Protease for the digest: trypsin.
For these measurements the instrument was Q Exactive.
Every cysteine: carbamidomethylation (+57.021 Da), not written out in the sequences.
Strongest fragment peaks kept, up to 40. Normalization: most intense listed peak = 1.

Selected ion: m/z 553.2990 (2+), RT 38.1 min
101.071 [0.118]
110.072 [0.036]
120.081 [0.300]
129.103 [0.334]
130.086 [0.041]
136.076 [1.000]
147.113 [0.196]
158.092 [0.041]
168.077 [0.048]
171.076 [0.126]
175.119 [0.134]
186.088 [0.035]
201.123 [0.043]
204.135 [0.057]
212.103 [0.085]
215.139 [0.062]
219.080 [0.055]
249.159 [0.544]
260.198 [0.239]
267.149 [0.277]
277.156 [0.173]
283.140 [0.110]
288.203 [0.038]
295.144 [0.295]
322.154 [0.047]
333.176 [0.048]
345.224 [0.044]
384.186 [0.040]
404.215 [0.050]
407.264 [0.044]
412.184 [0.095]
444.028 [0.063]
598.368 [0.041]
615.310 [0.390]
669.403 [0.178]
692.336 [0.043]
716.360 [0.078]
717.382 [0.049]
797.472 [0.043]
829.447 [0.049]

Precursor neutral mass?
Taking the proton mass 1.00728 off the m/z and then multiplying by 2 gives 1104.583 Da.

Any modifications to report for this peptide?
None.

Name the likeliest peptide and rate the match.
{"YLLTPNAEGK": 0.99}

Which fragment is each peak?
129.10 (y1-H2O), 130.09 (y1-NH3), 136.08 (Imm-Y), 147.11 (y1), 158.09 (int NA-CO), 186.09 (int NA), 204.14 (y2), 212.10 (int PN), 215.14 (int LT), 249.16 (a2), 277.16 (b2), 283.14 (int PNA), 333.18 (y3), 404.22 (y4), 412.18 (int PNAE), 615.31 (y6), 716.36 (y7), 829.45 (y8)

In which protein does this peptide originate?
Aldose 1-epimerase (mro, A0A0B7GTY7, Treponema phagedenis), residues 93 to 102.

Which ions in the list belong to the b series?
b2.

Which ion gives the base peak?
Ion Imm-Y is the peak at m/z 136.076: the immonium ion of tyrosine.